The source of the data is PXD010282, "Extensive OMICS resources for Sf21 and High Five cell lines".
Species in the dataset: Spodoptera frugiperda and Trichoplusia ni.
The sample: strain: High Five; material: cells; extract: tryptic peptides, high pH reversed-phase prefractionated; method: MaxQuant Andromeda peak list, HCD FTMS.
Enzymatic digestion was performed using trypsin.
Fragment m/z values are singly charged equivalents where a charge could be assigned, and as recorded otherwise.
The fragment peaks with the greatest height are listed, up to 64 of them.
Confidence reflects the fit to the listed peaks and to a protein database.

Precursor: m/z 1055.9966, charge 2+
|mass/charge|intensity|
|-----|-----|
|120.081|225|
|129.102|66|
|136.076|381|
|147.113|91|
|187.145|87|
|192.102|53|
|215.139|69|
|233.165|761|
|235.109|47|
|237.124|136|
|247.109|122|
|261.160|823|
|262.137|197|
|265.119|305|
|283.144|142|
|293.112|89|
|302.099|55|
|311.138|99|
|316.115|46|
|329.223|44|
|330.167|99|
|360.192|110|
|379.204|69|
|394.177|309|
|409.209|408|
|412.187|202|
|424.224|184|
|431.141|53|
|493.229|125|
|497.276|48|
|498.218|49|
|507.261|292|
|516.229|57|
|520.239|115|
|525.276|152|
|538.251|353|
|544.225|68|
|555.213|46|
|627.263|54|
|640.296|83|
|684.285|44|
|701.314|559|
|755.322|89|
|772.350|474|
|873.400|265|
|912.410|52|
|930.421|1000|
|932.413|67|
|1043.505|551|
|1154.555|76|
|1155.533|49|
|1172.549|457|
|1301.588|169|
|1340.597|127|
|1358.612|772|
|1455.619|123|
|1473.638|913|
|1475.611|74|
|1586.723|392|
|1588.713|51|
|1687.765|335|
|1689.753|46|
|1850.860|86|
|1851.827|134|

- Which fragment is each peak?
  147.113: y1
262.137: y2
409.209: y3
538.251: y4
701.314: y5
772.350: y6
873.400: y7
930.421: y8
1043.505: y9
1172.549: y10
1301.588: y11
1358.612: y12
1473.638: y13
1586.723: y14
1687.765: y15
261.160: b2
424.224: b3
525.276: b4
129.102: y1-H2O
520.239: y4-H2O
684.285: y5-NH3
755.322: y6-NH3
912.410: y8-H2O
1340.597: y12-H2O
1455.619: y13-H2O
507.261: b4-H2O
233.165: a2
497.276: a4
187.145: int. TL-CO
215.139: int. TL
235.109: int. AY
237.124: int. YT-CO
247.109: int. YT-H2O
265.119: int. YT
283.144: int. FY-CO
293.112: int. YE
302.099: int. N[Deamidated]GE
311.138: int. FY
316.115: int. GEE
330.167: int. TLN[Deamidated]
394.177: int. FYT-H2O
412.187: int. FYT
431.141: int. N[Deamidated]GEE
493.229: int. YTLN[Deamidated]
555.213: int. YEFD
120.081: immonium F
136.076: immonium Y

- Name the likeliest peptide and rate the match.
  1. IFYTLN[Deamidated]GEELGTAYEFDK (99%)

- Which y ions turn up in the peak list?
  y1, y2, y3, y4, y5, y6, y7, y8, y9, y10, y11, y12, y13, y14 and y15.

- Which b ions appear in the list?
  b2, b3 and b4.

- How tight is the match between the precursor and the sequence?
  Compared with the calculated m/z (1055.9964), the error amounts to +0.2 ppm.